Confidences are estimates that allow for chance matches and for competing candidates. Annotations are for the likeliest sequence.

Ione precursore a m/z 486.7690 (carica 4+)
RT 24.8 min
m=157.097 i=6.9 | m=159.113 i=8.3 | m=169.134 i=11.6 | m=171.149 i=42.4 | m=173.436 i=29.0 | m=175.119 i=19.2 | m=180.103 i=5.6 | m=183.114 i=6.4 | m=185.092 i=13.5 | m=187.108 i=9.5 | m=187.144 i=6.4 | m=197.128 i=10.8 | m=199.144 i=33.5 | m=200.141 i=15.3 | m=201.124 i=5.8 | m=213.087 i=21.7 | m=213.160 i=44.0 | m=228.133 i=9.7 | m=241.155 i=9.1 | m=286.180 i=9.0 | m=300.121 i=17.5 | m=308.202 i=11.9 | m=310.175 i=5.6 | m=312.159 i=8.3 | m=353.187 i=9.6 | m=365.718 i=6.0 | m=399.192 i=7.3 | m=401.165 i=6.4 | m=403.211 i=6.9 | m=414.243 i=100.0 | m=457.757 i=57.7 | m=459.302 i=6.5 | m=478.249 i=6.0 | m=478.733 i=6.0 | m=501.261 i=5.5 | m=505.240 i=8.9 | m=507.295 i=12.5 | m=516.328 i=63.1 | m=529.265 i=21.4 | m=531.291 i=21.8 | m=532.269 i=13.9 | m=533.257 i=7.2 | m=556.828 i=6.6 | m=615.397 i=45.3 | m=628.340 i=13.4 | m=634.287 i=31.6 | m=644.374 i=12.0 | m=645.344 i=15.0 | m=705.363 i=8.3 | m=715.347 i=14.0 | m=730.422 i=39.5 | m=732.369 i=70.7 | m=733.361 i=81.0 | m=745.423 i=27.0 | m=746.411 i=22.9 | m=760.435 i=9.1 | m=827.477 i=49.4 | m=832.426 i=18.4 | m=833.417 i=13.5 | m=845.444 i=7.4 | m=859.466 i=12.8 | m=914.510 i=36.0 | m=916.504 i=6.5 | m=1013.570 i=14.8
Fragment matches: 175.119 = y1 +R, 459.302 = y4 +GVK, 516.328 = y5 +G, 615.397 = y6 +V, 308.202 = y6^2, 730.422 = y7 +D, 365.718 = y7^2, 827.477 = y8 +P, 414.243 = y8^2, 914.510 = y9 +S, 457.757 = y9^2, 1013.570 = y10 +V, 507.295 = y10^2, 556.828 = y11^2 +V, 505.240 = b5, 634.287 = b6 +E, 733.361 = b7 +V, 832.426 = b8 +V, 715.347 = b7-H2O, 705.363 = a7, 157.097 = int. VG, 159.113 = int. VS-CO, 171.149 = int. VV-CO, 185.092 = int. SP, 187.108 = int. VS, 199.144 = int. VV, 213.087 = int. PD, 286.180 = int. VVS, 300.121 = int. SPD, 312.159 = int. PDV, 399.192 = int. VSPD
Ranked matches:
#1 GFKGDEVVVVSPDVGGVKR: very strong, 99%
PTMs: none; Chemical formula: C86H142N24O27; Monoisotopic mass: 1943.0476 Da; Intensity explained: 63%; Backbone bonds with an ion: 12 of 18; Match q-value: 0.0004; Protein's organism: Fusobacterium nucleatum; Precursor neutral mass: 1943.047 Da; Residues the ladder does not order: G1-D5, G16-K18

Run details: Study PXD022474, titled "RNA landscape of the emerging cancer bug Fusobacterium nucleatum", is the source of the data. Origin (species): Fusobacterium nucleatum subsp. nucleatum ATCC 23726. Conditions of this sample: strain: ATCC 23726. The protease here was trypsin. Which instrument and fragmentation? Orbitrap Fusion and HCD.